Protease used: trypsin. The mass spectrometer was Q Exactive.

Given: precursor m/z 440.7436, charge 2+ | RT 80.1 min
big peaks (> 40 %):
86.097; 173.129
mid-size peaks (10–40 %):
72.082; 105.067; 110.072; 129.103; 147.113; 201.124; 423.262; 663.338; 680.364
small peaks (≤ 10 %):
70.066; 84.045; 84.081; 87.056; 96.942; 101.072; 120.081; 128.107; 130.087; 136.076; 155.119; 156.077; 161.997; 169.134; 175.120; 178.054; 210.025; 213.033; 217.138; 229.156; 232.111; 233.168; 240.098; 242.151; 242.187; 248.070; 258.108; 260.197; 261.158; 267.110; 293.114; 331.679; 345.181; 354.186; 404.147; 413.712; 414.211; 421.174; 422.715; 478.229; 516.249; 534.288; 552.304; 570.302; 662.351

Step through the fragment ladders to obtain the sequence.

The precursor appears at m/z 440.7436 with charge 2+; its neutral mass is 879.473 Da.

The y series is read from the C-terminus and starts from water plus a proton (19.018):
y1 147.113: +128.095 = K
y2 260.197: +113.084 = L/I
y3 423.262: +163.065 = Y
y4 552.304: +129.042 = E
y5 680.364: +128.060 = Q
Delta mass, final y ion to intact peptide (MH+): 200.12 = a gap that could be L/I + S, or T + V

Putting the steps together: <gap 200.12>QEYLK. This is not a full sequence. Read L as L or I.

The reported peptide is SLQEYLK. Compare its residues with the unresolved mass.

The gap of 200.12 is SL, calculated 200.116.
Its calculated mass is 879.470 Da, and the precursor gives 879.473.

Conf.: 0.99
Interpreted peaks:
173.129: a2
86.097: L/I immonium
147.113: y1
680.364: y5
201.124: b2
129.103: y1-H2O
663.338: y5-NH3
423.262: y3
101.072: Q immonium
84.081: K-NH3 immonium
136.076: Y immonium
552.304: y4
258.108: int. QE
421.174: int. QEY
260.197: y2
130.087: y1-NH3
662.351: y5-H2O
84.045: E-H2O immonium
331.679: y5-H2O(2+)
242.151: int. LQ
242.187: y2-H2O
293.114: int. EY
240.098: int. QE-H2O